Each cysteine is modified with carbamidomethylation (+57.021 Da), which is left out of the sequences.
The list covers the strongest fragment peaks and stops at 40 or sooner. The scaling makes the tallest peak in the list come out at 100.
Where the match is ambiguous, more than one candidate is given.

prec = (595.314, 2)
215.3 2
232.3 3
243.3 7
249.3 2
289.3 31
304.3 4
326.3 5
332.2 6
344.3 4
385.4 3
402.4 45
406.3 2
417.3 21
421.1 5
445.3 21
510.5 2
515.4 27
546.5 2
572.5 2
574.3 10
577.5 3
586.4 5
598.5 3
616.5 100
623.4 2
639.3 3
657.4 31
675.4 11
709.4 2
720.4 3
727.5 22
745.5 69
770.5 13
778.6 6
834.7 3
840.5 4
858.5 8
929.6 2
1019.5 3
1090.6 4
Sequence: (pyro)-QGYLETIIGGR
ID confidence: near certain
PTMs: cyclisation to pyroglutamate on the N-terminus; Matched intensity: 87%; Precursor neutral mass: 1188.613 Da
Peak identities:
y2 +GR 232.3
y3 +G 289.3
y4 +I 402.4
y5 +I 515.4
y6 +T 616.5
y7 +E 745.5
y8 +L 858.5
b3 +(pyro)-QGY 332.2
b4 +L 445.3
b5 +E 574.3
b6 +T 675.4
y4-17 385.4
y6-18 598.5
y7-18 727.5
y8-18 840.5
b6-18 657.4
b7-18 770.5
a3 304.3
a4 417.3
p-18^2+ 586.4

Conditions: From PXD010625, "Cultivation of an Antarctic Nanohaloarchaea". Sample details: run type: fraction series; organism: Candidatus Nanohaloarchaeum antarcticus with Halorubrum lacusprofundi (enrichment co-culture); material: cells (whole cell protein extract); extract: SDS-PAGE gel slice, in-gel trypsin digest; fraction: gel slice 52-95 kDa. Proteins were cut into peptides with trypsin. MS used: Orbitrap Fusion Lumos. Fragment tolerance: 0.5 m/z.